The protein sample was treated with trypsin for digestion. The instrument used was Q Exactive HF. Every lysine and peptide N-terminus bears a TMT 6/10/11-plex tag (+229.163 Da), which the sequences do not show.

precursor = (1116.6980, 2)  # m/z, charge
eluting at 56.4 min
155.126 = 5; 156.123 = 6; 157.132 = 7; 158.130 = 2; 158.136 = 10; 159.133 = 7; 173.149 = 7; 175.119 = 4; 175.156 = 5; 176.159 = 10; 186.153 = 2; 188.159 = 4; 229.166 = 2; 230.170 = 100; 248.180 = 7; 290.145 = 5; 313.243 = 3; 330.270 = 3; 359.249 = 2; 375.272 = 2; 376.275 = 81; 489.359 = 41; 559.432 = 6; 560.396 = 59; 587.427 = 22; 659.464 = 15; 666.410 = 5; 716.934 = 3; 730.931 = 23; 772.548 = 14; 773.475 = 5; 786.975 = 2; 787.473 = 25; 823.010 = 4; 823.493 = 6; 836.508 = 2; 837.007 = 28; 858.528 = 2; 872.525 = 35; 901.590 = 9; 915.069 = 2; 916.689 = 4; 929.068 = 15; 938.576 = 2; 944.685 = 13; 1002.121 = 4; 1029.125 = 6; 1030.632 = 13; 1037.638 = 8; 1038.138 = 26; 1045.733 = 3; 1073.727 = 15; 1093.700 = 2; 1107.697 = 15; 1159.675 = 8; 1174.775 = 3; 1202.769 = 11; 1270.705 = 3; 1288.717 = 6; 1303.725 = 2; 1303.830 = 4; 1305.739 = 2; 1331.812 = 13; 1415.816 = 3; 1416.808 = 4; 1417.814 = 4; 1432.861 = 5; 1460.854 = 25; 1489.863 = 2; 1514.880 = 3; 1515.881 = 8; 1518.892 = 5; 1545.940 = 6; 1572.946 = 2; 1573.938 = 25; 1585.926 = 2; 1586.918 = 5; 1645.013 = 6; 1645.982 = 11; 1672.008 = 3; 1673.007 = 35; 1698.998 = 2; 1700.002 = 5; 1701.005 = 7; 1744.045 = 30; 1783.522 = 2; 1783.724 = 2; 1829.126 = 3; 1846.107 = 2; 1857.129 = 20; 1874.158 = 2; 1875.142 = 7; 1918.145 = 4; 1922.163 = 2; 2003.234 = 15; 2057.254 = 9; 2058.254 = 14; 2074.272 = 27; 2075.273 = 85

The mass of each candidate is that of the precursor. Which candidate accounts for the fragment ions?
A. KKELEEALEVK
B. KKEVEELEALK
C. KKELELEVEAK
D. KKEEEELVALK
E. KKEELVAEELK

D, i.e. KKEEEELVALK. Matching the b and y ions to the spectrum gives 10 for A, 16 for B, 10 for C, 27 for D and 15 for E.

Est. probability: 99%
Peak labels:
intact tag: 230.170
y1-NH3: 359.249
y1: 376.275
y2: 489.359
a1: 559.432
y3: 560.396
b1: 587.427
y4: 659.464
b5++: 666.410
b6++: 730.931
y5: 772.548
b7++: 787.473
y10++: 823.493
b8++: 837.007
b9++: 872.525
y6: 901.590
a2: 916.689
b10++: 929.068
b2: 944.685
y7: 1030.632
a3: 1045.733
b3: 1073.727
prec-H2O++: 1107.697
y8: 1159.675
a4: 1174.775
b4: 1202.769
y9-H2O: 1270.705
y9: 1288.717
b5: 1331.812
a6: 1432.861
b6: 1460.854
a7: 1545.940
b7: 1573.938
a8: 1645.013
y10: 1645.982
b8: 1673.007
b9: 1744.045
a10: 1829.126
b10: 1857.129